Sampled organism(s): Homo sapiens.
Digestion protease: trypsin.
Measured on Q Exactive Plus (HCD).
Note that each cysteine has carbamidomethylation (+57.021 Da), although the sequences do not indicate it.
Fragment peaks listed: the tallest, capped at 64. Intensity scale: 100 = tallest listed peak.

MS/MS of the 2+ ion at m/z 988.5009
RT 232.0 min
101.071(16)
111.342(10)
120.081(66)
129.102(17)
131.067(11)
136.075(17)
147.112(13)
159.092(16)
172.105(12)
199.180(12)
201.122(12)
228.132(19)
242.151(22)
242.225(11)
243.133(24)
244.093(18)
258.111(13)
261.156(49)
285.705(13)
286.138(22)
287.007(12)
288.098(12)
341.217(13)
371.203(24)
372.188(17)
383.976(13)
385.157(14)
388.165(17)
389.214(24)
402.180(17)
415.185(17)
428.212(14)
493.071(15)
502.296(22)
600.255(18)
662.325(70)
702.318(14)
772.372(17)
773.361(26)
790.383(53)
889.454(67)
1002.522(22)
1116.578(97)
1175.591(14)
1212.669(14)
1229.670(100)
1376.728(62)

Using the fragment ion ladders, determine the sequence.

Precursor at m/z 988.5009 and 2+, hence neutral mass 1974.987 Da.

y ions: C-terminus first, starting mass water plus a proton (19.018):
y1 147.112: +128.094 = K
y2 261.156: +114.044 = N
y3 389.214: +128.058 = Q
y4 502.296: +113.082 = L/I
y5 662.325: +160.029 = C(+57.02)
y6 790.383: +128.058 = Q
y7 889.454: +99.071 = V
y8 1002.522: +113.068 = L/I
y9 1116.578: +114.056 = N
y10 1229.670: +113.092 = L/I
y11 1376.728: +147.058 = F
Last y ion to MH+: 599.27 = a gap that this step does not resolve

b ladder as read from the N-terminus, with a proton (1.007) as the base:
b 286.138: +285.131 = a gap (could be E + R, or V + W, in either order)
b 415.185: +129.047 = E
b 600.255: +185.070 = a gap (could be A + N, or G + Q, in either order)

So far the sequence reads {285.131}E{185.070}FLNLVQCLQNK, with masses in place of the unread parts. Each L may be isoleucine.

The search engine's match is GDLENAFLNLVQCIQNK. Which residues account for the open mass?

The gap of 285.131 is GDL, calculated 285.132.
The gap of 185.070 is NA, calculated 185.080.
Whole peptide: calculated 1974.983 Da, measured 1974.987.

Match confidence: 0.99
Ion assignments:
m/z 147.112: y1+
m/z 261.156: y2+
m/z 389.214: y3+
m/z 502.296: y4+
m/z 662.325: y5+
m/z 790.383: y6+
m/z 889.454: y7+
m/z 1002.522: y8+
m/z 1116.578: y9+
m/z 1229.670: y10+
m/z 1376.728: y11+
m/z 286.138: b3+
m/z 415.185: b4+
m/z 600.255: b6+
m/z 129.102: y1-H2O+
m/z 371.203: y3-H2O+
m/z 372.188: y3-NH3+
m/z 773.361: y6-NH3+
m/z 228.132: int(LN)
m/z 242.151: int(IQ)
m/z 243.133: int(LE)
m/z 244.093: int(EN)
m/z 341.217: int(LNL)
m/z 388.165: int(VQC)
m/z 402.180: int(QCI)
m/z 428.212: int(LENA)
m/z 101.071: Imm-Q
m/z 120.081: Imm-F